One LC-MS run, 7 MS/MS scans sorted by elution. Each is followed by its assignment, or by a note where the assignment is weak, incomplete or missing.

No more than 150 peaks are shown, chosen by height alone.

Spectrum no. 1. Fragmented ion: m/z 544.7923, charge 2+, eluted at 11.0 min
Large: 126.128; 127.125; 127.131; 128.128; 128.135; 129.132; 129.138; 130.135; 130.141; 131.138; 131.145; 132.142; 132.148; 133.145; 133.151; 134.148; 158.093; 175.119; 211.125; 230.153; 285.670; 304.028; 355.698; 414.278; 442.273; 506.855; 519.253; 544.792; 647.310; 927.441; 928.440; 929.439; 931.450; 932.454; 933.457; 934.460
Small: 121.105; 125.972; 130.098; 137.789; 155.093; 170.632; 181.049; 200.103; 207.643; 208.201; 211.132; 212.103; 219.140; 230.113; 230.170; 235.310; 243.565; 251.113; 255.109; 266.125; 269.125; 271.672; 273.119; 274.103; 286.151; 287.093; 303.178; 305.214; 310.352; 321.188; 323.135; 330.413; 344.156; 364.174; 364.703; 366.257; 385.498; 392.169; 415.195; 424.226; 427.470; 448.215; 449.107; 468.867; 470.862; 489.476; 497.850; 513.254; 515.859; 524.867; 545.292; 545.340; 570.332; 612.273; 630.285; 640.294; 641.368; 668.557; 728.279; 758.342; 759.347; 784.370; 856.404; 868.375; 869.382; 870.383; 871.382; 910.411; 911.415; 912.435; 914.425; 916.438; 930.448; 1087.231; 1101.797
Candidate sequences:
#1 (+304.21)-HQASADR [65%]
Assignments: 175.12 -> y1, 448.22 -> y4, 519.25 -> y5, 647.31 -> y6, 442.27 -> b1, 570.33 -> b2, 641.37 -> b3, 364.70 -> b4^2, 158.09 -> y1-NH3, 273.12 -> y2-NH3, 344.16 -> y3-NH3, 630.29 -> y6-NH3, 355.70 -> b4-H2O^2, 414.28 -> a1, 544.79 -> p^2, 212.10 -> int ASA-H2O, 230.11 -> int ASA, 274.10 -> int SAD, 305.21 -> cleaved tag, 126.13 -> reporter ion, 127.13 -> reporter ion, 127.13 -> reporter ion, 128.13 -> reporter ion, 128.14 -> reporter ion, 129.13 -> reporter ion, 129.14 -> reporter ion, 130.14 -> reporter ion, 130.14 -> reporter ion, 131.14 -> reporter ion, 131.15 -> reporter ion, 132.14 -> reporter ion, 132.15 -> reporter ion, 133.15 -> reporter ion, 133.15 -> reporter ion, 134.15 -> reporter ion, 545.29 -> p^2 iso1

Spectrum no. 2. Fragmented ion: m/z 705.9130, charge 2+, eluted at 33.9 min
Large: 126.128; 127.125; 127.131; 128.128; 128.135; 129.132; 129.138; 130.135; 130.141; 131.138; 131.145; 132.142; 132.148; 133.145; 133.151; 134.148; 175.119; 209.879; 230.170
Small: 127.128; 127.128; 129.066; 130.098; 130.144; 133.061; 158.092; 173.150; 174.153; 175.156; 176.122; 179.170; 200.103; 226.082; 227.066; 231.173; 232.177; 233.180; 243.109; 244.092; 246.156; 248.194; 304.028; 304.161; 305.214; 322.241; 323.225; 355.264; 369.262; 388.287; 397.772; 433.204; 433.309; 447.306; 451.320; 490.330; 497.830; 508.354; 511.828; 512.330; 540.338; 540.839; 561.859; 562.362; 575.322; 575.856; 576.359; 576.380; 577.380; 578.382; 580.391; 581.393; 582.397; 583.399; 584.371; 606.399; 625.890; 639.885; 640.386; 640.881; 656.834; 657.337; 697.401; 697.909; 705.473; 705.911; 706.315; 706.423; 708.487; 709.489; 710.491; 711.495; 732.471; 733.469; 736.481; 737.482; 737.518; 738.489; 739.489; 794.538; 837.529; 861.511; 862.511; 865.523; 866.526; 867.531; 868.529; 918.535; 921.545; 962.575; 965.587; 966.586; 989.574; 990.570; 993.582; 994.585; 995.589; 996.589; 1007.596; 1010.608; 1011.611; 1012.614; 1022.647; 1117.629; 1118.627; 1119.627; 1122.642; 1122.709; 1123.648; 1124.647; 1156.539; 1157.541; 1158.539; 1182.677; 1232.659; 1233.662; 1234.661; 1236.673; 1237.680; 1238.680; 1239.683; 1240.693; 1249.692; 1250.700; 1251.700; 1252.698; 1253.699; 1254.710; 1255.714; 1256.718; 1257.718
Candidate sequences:
#1 (+304.21)-K(+304.21)GESPER [65%]
Assignments: 175.12 -> y1, 304.16 -> y2, 737.52 -> b1, 794.54 -> b2, 1010.61 -> b4, 158.09 -> y1-NH3, 993.58 -> b4-NH3, 697.40 -> p-NH3^2, 705.91 -> p^2, 305.21 -> cleaved tag, 126.13 -> reporter ion, 127.13 -> reporter ion, 127.13 -> reporter ion, 127.13 -> reporter ion, 127.13 -> reporter ion, 128.13 -> reporter ion, 128.14 -> reporter ion, 129.13 -> reporter ion, 129.14 -> reporter ion, 130.14 -> reporter ion, 130.14 -> reporter ion, 130.14 -> reporter ion, 131.14 -> reporter ion, 131.15 -> reporter ion, 132.14 -> reporter ion, 132.15 -> reporter ion, 133.15 -> reporter ion, 133.15 -> reporter ion, 134.15 -> reporter ion, 176.12 -> y1 iso1, 697.91 -> p-NH3^2 iso1, 994.59 -> b4-NH3 iso1, 995.59 -> b4-NH3 iso2, 1011.61 -> b4 iso1, 1012.61 -> b4 iso2

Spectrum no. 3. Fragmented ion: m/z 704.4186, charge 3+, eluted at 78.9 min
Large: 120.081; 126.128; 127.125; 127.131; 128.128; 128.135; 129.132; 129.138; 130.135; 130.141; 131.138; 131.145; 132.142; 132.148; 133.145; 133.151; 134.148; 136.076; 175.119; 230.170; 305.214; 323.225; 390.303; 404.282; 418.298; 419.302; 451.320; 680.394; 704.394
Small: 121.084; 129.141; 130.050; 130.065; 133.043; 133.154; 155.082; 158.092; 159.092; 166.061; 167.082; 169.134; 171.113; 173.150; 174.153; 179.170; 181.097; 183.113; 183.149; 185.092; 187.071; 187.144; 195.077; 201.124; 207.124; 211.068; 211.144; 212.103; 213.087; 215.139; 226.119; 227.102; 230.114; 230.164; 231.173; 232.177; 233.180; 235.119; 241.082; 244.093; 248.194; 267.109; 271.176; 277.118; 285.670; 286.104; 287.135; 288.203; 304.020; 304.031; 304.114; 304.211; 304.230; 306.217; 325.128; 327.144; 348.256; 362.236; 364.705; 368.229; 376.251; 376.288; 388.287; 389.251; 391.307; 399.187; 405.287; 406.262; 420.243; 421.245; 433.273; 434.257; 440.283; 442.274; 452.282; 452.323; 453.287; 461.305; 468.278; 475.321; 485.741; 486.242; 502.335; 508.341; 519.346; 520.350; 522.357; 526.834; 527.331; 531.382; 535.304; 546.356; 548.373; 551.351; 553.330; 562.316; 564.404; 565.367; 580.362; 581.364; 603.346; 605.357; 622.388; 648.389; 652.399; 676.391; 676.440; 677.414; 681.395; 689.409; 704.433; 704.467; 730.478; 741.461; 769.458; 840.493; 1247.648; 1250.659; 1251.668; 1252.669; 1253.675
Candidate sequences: unknown

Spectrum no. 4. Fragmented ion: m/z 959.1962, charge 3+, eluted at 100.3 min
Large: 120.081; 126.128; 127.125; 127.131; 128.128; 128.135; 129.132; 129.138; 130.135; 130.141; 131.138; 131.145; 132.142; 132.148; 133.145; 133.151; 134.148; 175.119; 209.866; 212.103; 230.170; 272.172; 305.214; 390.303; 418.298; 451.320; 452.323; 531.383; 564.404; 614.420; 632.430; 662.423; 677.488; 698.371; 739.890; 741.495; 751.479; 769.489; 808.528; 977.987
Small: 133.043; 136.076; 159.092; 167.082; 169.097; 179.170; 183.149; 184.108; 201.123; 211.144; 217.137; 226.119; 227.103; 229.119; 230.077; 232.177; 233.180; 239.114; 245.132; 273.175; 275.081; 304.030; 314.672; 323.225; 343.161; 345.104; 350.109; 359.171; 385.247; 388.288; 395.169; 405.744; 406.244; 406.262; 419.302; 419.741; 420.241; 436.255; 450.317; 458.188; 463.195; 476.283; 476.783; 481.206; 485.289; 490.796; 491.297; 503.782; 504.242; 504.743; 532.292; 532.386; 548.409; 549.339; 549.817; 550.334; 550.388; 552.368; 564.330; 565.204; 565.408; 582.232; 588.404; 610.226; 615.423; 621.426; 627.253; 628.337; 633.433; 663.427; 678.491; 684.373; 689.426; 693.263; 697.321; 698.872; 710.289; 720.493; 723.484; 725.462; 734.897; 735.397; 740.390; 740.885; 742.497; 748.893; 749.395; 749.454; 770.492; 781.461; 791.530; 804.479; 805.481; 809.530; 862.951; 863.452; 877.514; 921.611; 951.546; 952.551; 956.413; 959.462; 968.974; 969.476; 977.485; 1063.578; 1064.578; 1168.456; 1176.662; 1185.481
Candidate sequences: unknown

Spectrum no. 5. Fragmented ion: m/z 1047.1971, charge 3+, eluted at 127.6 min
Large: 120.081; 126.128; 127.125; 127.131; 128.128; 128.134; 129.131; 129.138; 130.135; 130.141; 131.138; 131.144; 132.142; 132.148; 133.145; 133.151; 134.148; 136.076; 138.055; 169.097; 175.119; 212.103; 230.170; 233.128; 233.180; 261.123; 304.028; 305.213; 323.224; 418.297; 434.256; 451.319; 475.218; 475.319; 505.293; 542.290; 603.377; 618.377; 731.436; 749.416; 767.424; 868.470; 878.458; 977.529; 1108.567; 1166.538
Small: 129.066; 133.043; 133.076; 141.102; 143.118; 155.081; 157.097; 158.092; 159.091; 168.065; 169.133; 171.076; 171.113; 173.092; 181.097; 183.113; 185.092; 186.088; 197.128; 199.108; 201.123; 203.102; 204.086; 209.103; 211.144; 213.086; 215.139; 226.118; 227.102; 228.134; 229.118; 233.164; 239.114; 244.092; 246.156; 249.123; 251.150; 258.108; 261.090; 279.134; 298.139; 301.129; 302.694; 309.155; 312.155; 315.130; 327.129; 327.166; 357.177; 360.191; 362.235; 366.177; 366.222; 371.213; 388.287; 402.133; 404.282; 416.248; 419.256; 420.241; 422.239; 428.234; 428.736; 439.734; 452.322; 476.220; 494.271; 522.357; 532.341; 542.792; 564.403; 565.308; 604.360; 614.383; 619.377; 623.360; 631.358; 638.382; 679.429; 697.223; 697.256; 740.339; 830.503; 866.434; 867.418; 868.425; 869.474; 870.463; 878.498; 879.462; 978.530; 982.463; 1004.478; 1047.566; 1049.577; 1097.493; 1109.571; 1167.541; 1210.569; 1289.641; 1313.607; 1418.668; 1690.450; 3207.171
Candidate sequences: unidentified

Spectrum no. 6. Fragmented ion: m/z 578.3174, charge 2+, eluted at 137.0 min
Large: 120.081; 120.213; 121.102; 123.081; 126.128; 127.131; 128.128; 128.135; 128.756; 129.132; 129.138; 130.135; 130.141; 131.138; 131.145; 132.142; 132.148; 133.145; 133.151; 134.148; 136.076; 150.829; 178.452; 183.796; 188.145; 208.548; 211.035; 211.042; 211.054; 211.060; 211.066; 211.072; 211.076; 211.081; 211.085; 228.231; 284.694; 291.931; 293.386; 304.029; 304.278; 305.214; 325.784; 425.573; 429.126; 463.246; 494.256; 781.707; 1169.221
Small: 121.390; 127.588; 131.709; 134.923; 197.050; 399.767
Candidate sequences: no peptide assigned

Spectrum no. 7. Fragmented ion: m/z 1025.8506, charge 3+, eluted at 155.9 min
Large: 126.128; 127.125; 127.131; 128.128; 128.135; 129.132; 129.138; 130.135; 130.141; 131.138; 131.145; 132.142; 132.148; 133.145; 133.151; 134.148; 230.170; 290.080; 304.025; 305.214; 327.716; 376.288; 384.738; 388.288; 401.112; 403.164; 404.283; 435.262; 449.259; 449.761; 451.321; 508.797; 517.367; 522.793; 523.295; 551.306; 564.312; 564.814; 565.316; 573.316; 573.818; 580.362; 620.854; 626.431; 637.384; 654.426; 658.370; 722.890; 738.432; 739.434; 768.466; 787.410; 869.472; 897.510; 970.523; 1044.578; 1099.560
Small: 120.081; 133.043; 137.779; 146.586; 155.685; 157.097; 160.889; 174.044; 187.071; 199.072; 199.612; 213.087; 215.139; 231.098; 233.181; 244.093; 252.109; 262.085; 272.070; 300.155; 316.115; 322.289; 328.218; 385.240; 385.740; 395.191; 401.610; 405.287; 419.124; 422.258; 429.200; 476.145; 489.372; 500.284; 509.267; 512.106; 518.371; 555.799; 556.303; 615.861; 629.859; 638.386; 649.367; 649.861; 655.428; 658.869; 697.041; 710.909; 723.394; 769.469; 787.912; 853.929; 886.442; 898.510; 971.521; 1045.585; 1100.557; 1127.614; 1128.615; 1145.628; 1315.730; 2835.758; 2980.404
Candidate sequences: not identified

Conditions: organism=Rattus norvegicus. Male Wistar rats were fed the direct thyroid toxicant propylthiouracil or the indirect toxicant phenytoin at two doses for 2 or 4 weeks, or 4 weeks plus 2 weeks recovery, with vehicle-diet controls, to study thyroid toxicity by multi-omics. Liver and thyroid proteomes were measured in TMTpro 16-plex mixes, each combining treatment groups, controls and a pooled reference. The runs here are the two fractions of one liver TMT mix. Sample conditions: strain: Wistar (RjHan:WI), male; material: liver; fraction: 2. The digest was prepared with trypsin. Precursors were fragmented using HCD; instrument: Q Exactive HF.